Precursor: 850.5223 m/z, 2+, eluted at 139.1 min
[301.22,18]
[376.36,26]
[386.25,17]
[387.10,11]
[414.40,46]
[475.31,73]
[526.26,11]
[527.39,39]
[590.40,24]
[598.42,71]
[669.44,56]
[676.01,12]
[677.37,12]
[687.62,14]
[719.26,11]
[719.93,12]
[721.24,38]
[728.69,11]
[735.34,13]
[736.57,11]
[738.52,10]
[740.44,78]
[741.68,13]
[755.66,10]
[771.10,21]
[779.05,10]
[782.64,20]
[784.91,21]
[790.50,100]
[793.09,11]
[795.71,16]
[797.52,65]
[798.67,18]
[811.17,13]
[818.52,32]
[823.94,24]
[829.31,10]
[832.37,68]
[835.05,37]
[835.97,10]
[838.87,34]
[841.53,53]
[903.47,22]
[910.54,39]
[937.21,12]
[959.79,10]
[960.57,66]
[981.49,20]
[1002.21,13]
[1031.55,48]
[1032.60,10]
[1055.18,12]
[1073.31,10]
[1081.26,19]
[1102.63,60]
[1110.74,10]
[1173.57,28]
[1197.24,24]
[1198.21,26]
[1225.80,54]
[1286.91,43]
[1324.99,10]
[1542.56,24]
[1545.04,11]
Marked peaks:
y1 +K[+229.1629]	376.36
y2 +V	475.31
y3 +N[+0.9840]	590.40
y5 +AE	790.50
y6 +I	903.47
y7 +G	960.57
y8 +A	1031.55
y9 +A	1102.63
y10 +A	1173.57
y11 +L	1286.91
b1 +[+229.1629]-A	301.22
b2 +I	414.40
b3 +L	527.39
b4 +A	598.42
b5 +A	669.44
b6 +A	740.44
b7 +G	797.52
b8 +I	910.54
b9 +A	981.49
b10 +E	1110.74
b11 +N[+0.9840]	1225.80
a2	386.25
precursor-H2O²⁺	841.53
b7 iso1	798.67
y8 iso1	1032.60
Top hit: [+229.1629]-AILAAAGIAEN[+0.9840]VK[+229.1629] (0.99)
Elemental formula: C71[13C]8H136N16[15N]2O22; Theoretical neutral mass: 1699.0286 Da; Matched intensity: 61%; Cleavages seen: 12 of 12; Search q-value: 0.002; Neutral mass: 1699.030 Da; Residues the ladder does not order: none

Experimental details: Proteins were subjected to digestion with trypsin. The instrument in this experiment was Orbitrap Fusion Lumos; ions were fragmented by CID. Fragment masses are of low resolution, good to about 0.5 m/z.